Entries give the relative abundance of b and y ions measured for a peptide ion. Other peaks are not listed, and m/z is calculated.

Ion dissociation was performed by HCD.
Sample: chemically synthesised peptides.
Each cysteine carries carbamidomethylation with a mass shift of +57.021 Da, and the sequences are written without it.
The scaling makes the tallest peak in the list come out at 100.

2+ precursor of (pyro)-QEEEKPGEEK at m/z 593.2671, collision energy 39
<peaks>
147.11, Intensität 26 (y1+)
241.08, Intensität 51 (b2+)
276.16, Intensität 26 (y2+)
344.19, Intensität 3 (y6++)
370.12, Intensität 15 (b3+)
405.20, Intensität 4 (y3+)
408.71, Intensität 2 (y7++)
462.22, Intensität 19 (y4+)
499.17, Intensität 2 (b4+)
559.27, Intensität 100 (y5+)
627.26, Intensität 1 (b5+)
687.37, Intensität 14 (y6+)
724.31, Intensität 1 (b6+)
781.34, Intensität 2 (b7+)
816.41, Intensität 4 (y7+)
910.38, Intensität 3 (b8+)
945.45, Intensität 2 (y8+)
1039.42, Intensität 1 (b9+)
</peaks>

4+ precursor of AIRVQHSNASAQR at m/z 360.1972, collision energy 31
<peaks>
175.12, Intensität 33 (y1+)
185.13, Intensität 2 (b2+)
187.61, Intensität 2 (y3++)
231.13, Intensität 2 (y4++)
284.68, Intensität 2 (b5++)
302.83, Intensität 2 (b8+++)
303.18, Intensität 60 (y2+)
341.23, Intensität 5 (b3+)
353.21, Intensität 29 (b6++)
374.21, Intensität 100 (y3+)
379.20, Intensität 1 (b11+++)
396.73, Intensität 32 (b7++)
440.30, Intensität 3 (b4+)
453.75, Intensität 94 (b8++)
461.25, Intensität 25 (y4+)
489.27, Intensität 34 (b9++)
532.28, Intensität 3 (y5+)
532.78, Intensität 3 (b10++)
568.36, Intensität 31 (b5+)
705.42, Intensität 11 (b6+)
733.36, Intensität 1 (y7+)
792.45, Intensität 2 (b7+)
906.49, Intensität 1 (b8+)
</peaks>

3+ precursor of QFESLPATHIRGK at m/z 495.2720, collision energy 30
<peaks>
147.11, Intensität 7 (y1+)
276.13, Intensität 1 (b2+)
305.69, Intensität 5 (y5++)
356.22, Intensität 11 (y6++)
360.24, Intensität 4 (y3+)
391.74, Intensität 6 (y7++)
440.26, Intensität 100 (y8++)
473.32, Intensität 12 (y4+)
496.80, Intensität 14 (y9++)
540.32, Intensität 20 (y10++)
604.84, Intensität 17 (y11++)
610.38, Intensität 13 (y5+)
669.35, Intensität 3 (b12++)
678.38, Intensität 6 (y12++)
711.43, Intensität 14 (y6+)
782.46, Intensität 10 (y7+)
879.52, Intensität 25 (y8+)
</peaks>

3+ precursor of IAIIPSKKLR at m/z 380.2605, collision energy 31
<peaks>
175.12, Intensität 4 (y1+)
185.13, Intensität 35 (b2+)
288.20, Intensität 2 (y2+)
298.21, Intensität 5 (b3+)
316.22, Intensität 5 (y5++)
364.74, Intensität 100 (y6++)
416.30, Intensität 5 (y3+)
421.28, Intensität 21 (y7++)
477.83, Intensität 3 (y8++)
513.35, Intensität 19 (y9++)
544.39, Intensität 5 (y4+)
631.42, Intensität 12 (y5+)
728.48, Intensität 94 (y6+)
841.56, Intensität 8 (y7+)
</peaks>

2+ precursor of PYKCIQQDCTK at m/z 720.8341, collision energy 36
<peaks>
147.11, Intensität 15 (y1+)
248.16, Intensität 25 (y2+)
261.12, Intensität 23 (b2+)
408.19, Intensität 56 (y3+)
523.22, Intensität 78 (y4+)
549.25, Intensität 22 (b4+)
590.78, Intensität 18 (y9++)
651.28, Intensität 53 (y5+)
779.34, Intensität 41 (y6+)
892.42, Intensität 76 (y7+)
1052.45, Intensität 100 (y8+)
1180.54, Intensität 50 (y9+)
</peaks>

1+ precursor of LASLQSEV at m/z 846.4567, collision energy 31
<peaks>
185.13, Intensität 14 (b2+)
272.16, Intensität 43 (b3+)
334.16, Intensität 11 (y3+)
385.24, Intensität 30 (b4+)
462.22, Intensität 67 (y4+)
513.30, Intensität 100 (b5+)
575.30, Intensität 28 (y5+)
600.34, Intensität 52 (b6+)
662.34, Intensität 22 (y6+)
729.38, Intensität 70 (b7+)
</peaks>

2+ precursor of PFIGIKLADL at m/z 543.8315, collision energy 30
<peaks>
132.10, Intensität 11 (y1+)
245.13, Intensität 100 (b2+)
247.13, Intensität 13 (y2+)
358.21, Intensität 13 (b3+)
385.25, Intensität 2 (b7++)
415.23, Intensität 9 (b4+)
420.77, Intensität 3 (b8++)
478.28, Intensität 12 (b9++)
528.32, Intensität 6 (b5+)
559.34, Intensität 18 (y5+)
656.41, Intensität 3 (b6+)
672.43, Intensität 9 (y6+)
729.45, Intensität 43 (y7+)
769.50, Intensität 4 (b7+)
840.53, Intensität 6 (b8+)
842.53, Intensität 45 (y8+)
955.56, Intensität 5 (b9+)
989.60, Intensität 20 (y9+)
</peaks>

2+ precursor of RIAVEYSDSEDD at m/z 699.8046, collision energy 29
<peaks>
134.04, Intensität 25 (y1+)
249.07, Intensität 74 (y2+)
270.19, Intensität 10 (b2+)
341.23, Intensität 12 (b3+)
440.30, Intensität 52 (b4+)
465.15, Intensität 12 (y4+)
511.25, Intensität 7 (b9++)
569.34, Intensität 93 (b5+)
580.17, Intensität 7 (y5+)
667.21, Intensität 7 (y6+)
732.40, Intensität 76 (b6+)
819.44, Intensität 56 (b7+)
830.27, Intensität 10 (y7+)
934.46, Intensität 100 (b8+)
1021.49, Intensität 44 (b9+)
1150.54, Intensität 97 (b10+)
</peaks>